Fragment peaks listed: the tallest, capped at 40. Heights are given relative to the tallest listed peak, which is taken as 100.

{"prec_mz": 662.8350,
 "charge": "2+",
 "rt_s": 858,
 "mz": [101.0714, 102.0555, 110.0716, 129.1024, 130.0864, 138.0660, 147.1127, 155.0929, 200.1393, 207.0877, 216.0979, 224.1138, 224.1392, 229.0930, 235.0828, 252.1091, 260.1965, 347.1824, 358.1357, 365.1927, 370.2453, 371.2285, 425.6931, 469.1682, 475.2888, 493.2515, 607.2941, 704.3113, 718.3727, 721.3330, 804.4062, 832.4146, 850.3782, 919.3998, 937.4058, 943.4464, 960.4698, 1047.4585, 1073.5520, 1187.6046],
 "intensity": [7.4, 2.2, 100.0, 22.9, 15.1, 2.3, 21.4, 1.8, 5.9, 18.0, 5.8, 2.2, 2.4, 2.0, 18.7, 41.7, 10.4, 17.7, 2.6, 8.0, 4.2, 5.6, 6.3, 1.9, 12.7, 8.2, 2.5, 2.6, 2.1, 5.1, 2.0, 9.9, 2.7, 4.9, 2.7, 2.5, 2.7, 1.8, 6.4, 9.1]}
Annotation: y1 at 147.1127, y2 at 260.1965, y4 at 475.2888, y6 at 718.3727, y7 at 832.4146, y8 at 960.4698, y9 at 1073.5520, y10 at 1187.6046, b2 at 252.1091, b3 at 365.1927, b4 at 493.2515, b5 at 607.2941, b6 at 721.3330, b7 at 850.3782, b7^2 at 425.6931, b8 at 937.4058, y1-18 at 129.1024, y1-17 at 130.0864, y3-18 at 370.2453, y3-17 at 371.2285, y8-17 at 943.4464, b2-17 at 235.0828, b3-18 at 347.1824, b6-17 at 704.3113, b8-18 at 919.3998, b9-18 at 1047.4585, a2 at 224.1138, SQ internal at 216.0979, NN internal at 229.0930, NNE internal at 358.1357, imm. Q at 101.0714, imm. E at 102.0555, imm. H at 110.0716
Candidate: HNLQNNESQLK
Confidence: 0.99
Modified residues: none
Formula: C54H89N19O20
Precursor error: +1.8 ppm
Bond coverage: 10 of 10
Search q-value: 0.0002
Source protein: Structural maintenance of chromosomes protein 2 (Smc2, Q8CG48)
Location: 899-909
Measured neutral mass: 1323.655 Da
Order not shown by the fragments: none

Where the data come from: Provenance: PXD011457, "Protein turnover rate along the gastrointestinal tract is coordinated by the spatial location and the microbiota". The sample under study is from Mus musculus. Sample conditions: fraction: SAX fraction pH 11. enzyme=trypsin. Precursors were fragmented using HCD.